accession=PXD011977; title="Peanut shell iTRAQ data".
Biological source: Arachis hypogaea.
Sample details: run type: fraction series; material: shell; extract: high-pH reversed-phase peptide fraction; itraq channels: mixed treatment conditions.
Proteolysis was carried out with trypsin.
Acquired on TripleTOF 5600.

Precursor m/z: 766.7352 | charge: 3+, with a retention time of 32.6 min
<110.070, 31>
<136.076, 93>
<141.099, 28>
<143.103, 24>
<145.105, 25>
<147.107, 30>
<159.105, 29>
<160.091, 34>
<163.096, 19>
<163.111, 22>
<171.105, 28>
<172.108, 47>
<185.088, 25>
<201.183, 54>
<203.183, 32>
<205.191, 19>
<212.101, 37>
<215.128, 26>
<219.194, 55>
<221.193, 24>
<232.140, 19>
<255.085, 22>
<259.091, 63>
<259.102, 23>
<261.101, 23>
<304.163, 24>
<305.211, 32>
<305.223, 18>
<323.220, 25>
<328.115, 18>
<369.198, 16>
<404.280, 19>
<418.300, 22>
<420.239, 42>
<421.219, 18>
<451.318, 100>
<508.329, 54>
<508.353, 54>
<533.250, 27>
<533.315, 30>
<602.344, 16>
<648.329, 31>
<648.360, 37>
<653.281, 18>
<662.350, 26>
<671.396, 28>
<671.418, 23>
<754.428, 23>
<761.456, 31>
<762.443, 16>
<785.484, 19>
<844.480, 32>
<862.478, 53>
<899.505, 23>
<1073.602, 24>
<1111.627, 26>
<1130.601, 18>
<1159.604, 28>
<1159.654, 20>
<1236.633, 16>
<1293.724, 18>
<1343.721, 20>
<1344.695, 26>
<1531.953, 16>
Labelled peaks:
- 136.076: imm. Y
- 305.211: whole tag
- 420.239: b1
- 451.318: y1
- 508.329: y2
- 533.315: b2
- 648.360: b3
- 671.396: y3
- 844.480: b5-H2O
- 862.478: b5
- 899.505: y5
- 1236.633: b8
Top hit: (+304.21)-DLN(+0.98)LTPNYYDLYGK(+304.21) (good)
PTMs: an iTRAQ 8-plex tag on the N-terminus, deamidation on N3 and an iTRAQ 8-plex tag on K14 | Monoisotopic mass: 2297.2041 Da | Backbone bonds with an ion: 9 of 13 | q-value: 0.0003 | Protein's organism: Arachis hypogaea | Neutral mass: 2297.184 Da | Residues the ladder does not order: L4-T5, P6-Y8, D10-L11